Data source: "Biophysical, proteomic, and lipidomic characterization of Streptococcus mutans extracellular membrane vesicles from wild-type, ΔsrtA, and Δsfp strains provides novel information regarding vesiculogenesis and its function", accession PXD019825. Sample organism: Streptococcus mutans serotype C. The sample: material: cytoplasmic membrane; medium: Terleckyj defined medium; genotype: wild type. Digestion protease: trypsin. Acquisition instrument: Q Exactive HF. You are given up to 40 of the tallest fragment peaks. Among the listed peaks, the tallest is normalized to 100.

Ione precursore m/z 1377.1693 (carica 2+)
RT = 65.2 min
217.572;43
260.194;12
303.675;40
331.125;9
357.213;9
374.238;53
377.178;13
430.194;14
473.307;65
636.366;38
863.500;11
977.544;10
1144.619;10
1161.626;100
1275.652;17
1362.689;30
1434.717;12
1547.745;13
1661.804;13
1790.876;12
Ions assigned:
* 260.194 = y2 +LK
* 374.238 = y3 +N
* 473.307 = y4 +V
* 636.366 = y5 +Y
* 863.500 = y7 +NL
* 977.544 = y8 +N
* 1161.626 = y10 +PS
* 1275.652 = y11 +N
* 1362.689 = y12 +S
* 1547.745 = y14 +NA
* 1661.804 = y15 +N
* 357.213 = y3-NH3
* 1144.619 = y10-NH3
* 331.125 = b4-H2O
* 430.194 = b5-H2O
* 377.178 = YVN internal
Proposed peptide: SSSSVTSSQLQNNASNPSNNLYVNLK, probability 0.90
Elemental formula: C113H185N35O45 | Matched intensity: 80% | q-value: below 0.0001 | Protein match: ABC transporter permease (IGS65_002785, A0AAX1K4W8) | Residues: 237-262 | Observed mass: 2752.324 Da